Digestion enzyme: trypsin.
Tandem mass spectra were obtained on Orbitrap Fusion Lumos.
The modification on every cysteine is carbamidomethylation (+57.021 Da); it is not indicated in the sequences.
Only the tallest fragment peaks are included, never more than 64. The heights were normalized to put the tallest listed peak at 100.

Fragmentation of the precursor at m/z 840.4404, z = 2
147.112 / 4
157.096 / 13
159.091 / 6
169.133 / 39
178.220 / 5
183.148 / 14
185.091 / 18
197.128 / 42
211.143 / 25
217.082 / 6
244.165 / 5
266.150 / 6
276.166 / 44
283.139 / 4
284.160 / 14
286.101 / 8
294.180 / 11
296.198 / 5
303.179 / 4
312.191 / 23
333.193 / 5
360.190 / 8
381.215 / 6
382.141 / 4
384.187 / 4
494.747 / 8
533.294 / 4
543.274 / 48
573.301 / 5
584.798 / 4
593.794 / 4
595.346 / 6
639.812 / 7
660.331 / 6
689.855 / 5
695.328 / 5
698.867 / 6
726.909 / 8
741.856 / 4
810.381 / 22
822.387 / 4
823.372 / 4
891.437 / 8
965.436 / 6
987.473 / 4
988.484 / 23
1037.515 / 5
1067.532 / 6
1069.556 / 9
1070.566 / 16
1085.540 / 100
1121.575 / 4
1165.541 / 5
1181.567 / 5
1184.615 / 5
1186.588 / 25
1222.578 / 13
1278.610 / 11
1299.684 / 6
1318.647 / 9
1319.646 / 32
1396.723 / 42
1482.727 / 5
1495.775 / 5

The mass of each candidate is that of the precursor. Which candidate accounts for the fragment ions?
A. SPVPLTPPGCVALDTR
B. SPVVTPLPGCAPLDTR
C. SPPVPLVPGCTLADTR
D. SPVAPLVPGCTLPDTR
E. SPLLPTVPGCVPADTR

Answer: A, SPVPLTPPGCVALDTR. Count of matched b and y ions: 16 for A, 6 for B, 5 for C, 6 for D and 3 for E.

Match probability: 99%
Peak identities:
1085.540 → y10
543.274 → y10++
276.166 → y2
1396.723 → y13
197.128 → internal PV
169.133 → internal PV-CO
211.143 → internal PL
1186.588 → y11
312.191 → internal PLT
988.484 → y9
185.091 → b2
284.160 → b3
183.148 → internal PL-CO
157.096 → a2
294.180 → internal PVP
494.747 → y9++
891.437 → y8
595.346 → b6
1067.532 → y10-H2O
266.150 → b3-H2O
1299.684 → y12
698.867 → y13++
217.082 → internal DT
381.215 → b4
689.855 → y13-H2O++
1495.775 → y14
593.794 → y11++
584.798 → y11-H2O++